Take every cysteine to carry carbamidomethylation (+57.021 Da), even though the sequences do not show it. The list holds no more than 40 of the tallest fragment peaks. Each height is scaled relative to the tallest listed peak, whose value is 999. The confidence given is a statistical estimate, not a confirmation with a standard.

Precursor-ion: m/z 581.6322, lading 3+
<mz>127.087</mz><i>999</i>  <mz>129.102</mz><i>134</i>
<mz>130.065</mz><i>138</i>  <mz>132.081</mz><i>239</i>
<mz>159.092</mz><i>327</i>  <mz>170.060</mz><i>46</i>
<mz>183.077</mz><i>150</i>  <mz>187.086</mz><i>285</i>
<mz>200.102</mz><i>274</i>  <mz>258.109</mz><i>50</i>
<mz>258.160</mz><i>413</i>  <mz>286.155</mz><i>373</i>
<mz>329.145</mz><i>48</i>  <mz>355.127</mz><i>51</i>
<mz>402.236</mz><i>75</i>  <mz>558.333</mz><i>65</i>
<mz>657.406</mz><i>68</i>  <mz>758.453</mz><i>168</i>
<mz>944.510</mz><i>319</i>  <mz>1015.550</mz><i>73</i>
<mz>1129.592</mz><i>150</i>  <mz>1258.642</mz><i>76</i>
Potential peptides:
  VWAQENAGETVRPTGK (almost certain)
PTMs: none | Calculated mass: 1741.8747 Da | Precursor mass error: +0.0 ppm | Explained intensity: 58% | Bond coverage: 9 of 15 | Stretches of unproven order: V1-W2, A3-Q4, G8-E9, P13-K16
Matched peaks: y4 (402.24); y5 (558.33); y6 (657.41); y7 (758.45); y9 (944.51); y10 (1015.55); y11 (1129.59); y12 (1258.64); b2 (286.16); y1-H2O (129.10); a2 (258.16); AQ internal (200.10); QE internal (258.11); AQE internal (329.15); imm(W) (159.09)

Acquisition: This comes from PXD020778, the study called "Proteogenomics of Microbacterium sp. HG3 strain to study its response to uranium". Sample origin: Microbacterium sp. The study examines the proteome of Microbacterium sp. HG3 exposed to 10 µM uranyl nitrate compared with unexposed control cultures. Samples were taken 30 min, 4 h and 24 h after exposure, and spectra were searched against a protein database derived from the strain's complete genome. Experimental condition: strain: HG3. Enzyme used for proteolysis: trypsin. Acquired on Q Exactive HF.